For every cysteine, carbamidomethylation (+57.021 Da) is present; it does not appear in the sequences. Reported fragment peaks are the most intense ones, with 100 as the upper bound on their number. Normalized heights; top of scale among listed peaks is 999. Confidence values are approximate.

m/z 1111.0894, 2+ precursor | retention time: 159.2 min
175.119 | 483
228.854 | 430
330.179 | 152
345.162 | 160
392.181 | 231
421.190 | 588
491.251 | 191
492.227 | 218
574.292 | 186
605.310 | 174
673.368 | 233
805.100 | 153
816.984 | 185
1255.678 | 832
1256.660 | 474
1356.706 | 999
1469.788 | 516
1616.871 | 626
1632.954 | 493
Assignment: LFCLAFLTGSPVLEVGLNDR (highly likely, 90%)
Formula: C101H161N25O29S; Calculated monoisotopic mass: 2220.1613 Da; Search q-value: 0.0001; From protein: Putative stoned B-like protein (unc-41, P90761); Measured neutral mass: 2220.164 Da; Stretches of unproven order: L1-C3, L4-A5, G9-E14, G16-D19
Identified fragments: 175.119 = y1 | 421.190 = b3 | 492.227 = internal FCLA | 574.292 = y5 | 605.310 = b5 | 673.368 = y6 | 1255.678 = y12 | 1356.706 = y13 | 1469.788 = y14 | 1616.871 = y15

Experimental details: The sample originates from Caenorhabditis elegans. Sample details: material: whole animals, neuronal proteins labelled by TurboID; genotype: pkc-1(nj3) loss of function; pan-neuronal TurboID; time: young adult; extract: streptavidin-enriched proteins, total peptides. Proteins were digested with trypsin. Data were collected with HCD fragmentation on Q Exactive HF.